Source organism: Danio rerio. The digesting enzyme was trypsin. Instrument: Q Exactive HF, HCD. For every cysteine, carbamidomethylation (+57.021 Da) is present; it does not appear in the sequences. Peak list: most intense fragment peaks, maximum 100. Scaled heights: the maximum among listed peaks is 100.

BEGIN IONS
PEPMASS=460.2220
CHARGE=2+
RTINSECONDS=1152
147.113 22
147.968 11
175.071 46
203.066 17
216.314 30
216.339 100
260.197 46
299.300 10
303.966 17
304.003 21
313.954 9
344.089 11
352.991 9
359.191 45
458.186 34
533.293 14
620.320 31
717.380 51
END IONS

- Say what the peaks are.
  m/z 147.113: y1
m/z 175.071: a2
m/z 203.066: b2
m/z 260.197: y2
m/z 359.191: y7^2
m/z 458.186: int. PSTGD
m/z 533.293: y5
m/z 620.320: y6
m/z 717.380: y7

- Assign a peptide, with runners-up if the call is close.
  DSPSTGDIK
Probability: 0.99

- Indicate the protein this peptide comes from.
  Large ribosomal subunit protein P2 (rplp2b, A7E2K4), residues 16 to 24.

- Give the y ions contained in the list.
  y1, y2, y5, y6 and y7.

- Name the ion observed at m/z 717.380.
  The peak at m/z 717.380 belongs to y7, i.e. the last 7 residues (PSTGDIK), charge 1+.